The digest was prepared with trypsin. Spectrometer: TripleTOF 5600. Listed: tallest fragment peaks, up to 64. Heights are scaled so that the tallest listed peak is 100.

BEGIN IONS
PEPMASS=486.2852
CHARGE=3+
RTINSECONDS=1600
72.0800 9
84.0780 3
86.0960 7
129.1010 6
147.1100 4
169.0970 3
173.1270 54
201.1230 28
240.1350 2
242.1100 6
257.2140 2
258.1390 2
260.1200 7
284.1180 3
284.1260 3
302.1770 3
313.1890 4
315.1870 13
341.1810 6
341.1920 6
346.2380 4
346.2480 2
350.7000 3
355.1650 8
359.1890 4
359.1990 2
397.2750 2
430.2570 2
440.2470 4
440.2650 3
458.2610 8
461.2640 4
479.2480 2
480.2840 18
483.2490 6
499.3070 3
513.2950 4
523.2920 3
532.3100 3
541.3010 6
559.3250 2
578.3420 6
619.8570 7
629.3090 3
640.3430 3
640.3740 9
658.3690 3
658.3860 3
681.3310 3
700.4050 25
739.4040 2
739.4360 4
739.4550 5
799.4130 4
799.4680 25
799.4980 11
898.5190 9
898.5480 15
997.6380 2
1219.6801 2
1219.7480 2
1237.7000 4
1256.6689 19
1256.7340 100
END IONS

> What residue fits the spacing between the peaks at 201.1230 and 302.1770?
Between the peaks lies a gap of 101.0540, matching threonine (T), for which the residue mass is 101.0477.

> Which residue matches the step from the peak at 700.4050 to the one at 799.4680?
The separation is 99.0630, consistent with valine (V) at residue mass 99.0684.

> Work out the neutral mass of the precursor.
(m/z − 1.00728) × 3 = 1455.834 Da.

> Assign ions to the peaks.
- y1, 147.1100
- y3, 346.2480
- y4, 461.2640
- y5, 532.3100
- y6 2+, 315.1870
- y7, 700.4050
- y7 2+, 350.7000
- y8, 799.4680
- y9, 898.5480
- y10 2+, 499.3070
- y12 2+, 578.3420
- y13, 1256.7340
- b2, 201.1230
- b3, 302.1770
- b4, 359.1890
- b7, 658.3690
- y1-H2O, 129.1010
- y13-H2O 2+, 619.8570
- b4-H2O, 341.1810
- b6-H2O, 541.3010
- b7-H2O, 640.3740
- b8-H2O, 739.4360
- a2, 173.1270
- precursor-H2O 3+, 480.2840
- int(AP), 169.0970
- int(APA), 240.1350
- int(PAD), 284.1260
- int(APAD), 355.1650
- imm V, 72.0800
- imm L/I, 86.0960

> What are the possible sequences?
SLTGTVVVAPADAKK - high, 99%

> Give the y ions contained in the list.
y1, y3, y4, y5, y6, y7, y8, y9, y10, y12 and y13.

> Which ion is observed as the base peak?
Assignment for m/z 1256.7340: y13, i.e. the last 13 residues (TGTVVVAPADAKK), charge 1+.

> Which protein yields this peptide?
Large ribosomal subunit protein bL35 (rpmI, A0A2U8NVB1), residues 43 to 57.

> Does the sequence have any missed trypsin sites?
Yes: after K14 (1 in all).